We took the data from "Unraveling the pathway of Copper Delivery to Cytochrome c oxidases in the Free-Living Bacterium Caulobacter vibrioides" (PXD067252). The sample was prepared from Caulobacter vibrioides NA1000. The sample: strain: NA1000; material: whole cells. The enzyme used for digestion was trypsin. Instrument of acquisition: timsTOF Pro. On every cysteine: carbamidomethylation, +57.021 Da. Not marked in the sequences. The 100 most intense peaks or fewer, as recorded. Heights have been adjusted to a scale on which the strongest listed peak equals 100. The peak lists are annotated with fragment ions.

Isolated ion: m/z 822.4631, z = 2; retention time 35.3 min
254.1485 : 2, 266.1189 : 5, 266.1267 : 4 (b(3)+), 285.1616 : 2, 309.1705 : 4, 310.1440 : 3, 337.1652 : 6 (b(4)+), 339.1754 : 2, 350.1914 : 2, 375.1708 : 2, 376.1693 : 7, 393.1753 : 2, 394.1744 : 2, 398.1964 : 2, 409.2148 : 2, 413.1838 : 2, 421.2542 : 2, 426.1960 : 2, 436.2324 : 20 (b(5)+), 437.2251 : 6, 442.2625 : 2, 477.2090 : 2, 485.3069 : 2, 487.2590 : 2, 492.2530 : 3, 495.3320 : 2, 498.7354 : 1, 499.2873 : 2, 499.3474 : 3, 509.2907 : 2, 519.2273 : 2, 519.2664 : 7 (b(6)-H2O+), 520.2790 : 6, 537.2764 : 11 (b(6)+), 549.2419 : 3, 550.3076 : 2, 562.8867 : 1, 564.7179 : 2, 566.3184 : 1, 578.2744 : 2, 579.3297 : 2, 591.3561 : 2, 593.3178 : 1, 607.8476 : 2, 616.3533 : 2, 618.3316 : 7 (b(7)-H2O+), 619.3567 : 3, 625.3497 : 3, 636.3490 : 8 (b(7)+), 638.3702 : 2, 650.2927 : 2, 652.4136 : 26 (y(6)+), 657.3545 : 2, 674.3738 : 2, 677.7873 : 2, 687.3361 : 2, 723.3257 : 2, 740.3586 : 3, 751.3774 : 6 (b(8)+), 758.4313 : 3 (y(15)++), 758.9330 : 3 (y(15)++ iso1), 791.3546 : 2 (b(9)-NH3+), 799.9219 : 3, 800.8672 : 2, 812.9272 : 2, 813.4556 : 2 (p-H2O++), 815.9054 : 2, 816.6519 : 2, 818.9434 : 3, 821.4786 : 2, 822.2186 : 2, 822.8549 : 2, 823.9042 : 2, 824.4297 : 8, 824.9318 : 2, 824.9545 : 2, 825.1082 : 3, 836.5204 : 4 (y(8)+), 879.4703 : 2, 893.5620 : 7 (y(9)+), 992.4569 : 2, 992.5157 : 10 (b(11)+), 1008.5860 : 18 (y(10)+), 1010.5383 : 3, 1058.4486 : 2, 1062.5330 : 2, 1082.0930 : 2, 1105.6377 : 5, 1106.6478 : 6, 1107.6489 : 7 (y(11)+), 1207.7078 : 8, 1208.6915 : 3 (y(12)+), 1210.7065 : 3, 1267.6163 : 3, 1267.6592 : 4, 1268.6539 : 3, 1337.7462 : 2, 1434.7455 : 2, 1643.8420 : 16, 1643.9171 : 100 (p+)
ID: AGHAVTVN[+0.9840]GAIPGPLIR (near certain)
Modifications: deamidation on N8 | Precursor mass error: -2.3 ppm | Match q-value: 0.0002 | Protein match: Multicopper oxidase PcoA (CCNA_01015, A0A0H3C598) | Position in protein: 59-75 | Organism: Caulobacter vibrioides | Observed mass: 1642.912 Da | Order taken from the database: A1-G2, A10-I11, P12-R17